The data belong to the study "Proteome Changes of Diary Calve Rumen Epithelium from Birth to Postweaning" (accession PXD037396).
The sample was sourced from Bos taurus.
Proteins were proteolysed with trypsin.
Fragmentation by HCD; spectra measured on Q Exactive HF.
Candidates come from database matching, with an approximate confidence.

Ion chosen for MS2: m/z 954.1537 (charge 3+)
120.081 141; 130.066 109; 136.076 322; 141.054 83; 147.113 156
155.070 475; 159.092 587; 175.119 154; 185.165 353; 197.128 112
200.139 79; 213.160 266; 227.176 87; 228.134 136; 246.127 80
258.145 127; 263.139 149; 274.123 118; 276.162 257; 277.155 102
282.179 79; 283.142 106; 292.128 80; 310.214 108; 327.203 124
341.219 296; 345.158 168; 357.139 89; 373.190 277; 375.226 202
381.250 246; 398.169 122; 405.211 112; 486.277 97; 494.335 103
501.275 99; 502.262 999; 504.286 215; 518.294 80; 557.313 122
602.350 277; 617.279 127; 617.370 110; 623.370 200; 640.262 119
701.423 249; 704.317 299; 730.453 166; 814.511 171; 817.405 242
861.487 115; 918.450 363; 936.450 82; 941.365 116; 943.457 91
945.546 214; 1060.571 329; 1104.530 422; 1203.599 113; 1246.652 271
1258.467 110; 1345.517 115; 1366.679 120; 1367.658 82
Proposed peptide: LVQYLLMNPANDGGQWDMLVNIVEK
Est. probability: 99%
Modified residues: none
Formula: C128H202N32O38S2
Theoretical neutral mass: 2859.4299 Da
Precursor error: +3.3 ppm
Matched intensity: 43%
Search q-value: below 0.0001
Protein: Bleomycin hydrolase (BLMH, A0AAA9S1Z8)
Protein positions: 145-169
Taxon: Bos taurus
Order not fixed by the main ion series: L1-V2, P9-Q15, N21-I22, V23-E24
Peaks accounted for:
147.11	y1
375.23	y3
602.35	y5
701.42	y6
814.51	y7
945.55	y8
1060.57	y9
1246.65	y10
943.46	y17++
213.16	b2
341.22	b3
504.29	b4
617.37	b5
730.45	b6
861.49	b7
258.15	y2-H2O
130.07	y2-NH3++
486.28	b4-H2O
185.17	a2
283.14	internal NPA
327.20	internal LVN
398.17	internal PAND
405.21	internal QYL
136.08	imm(Y)
159.09	imm(W)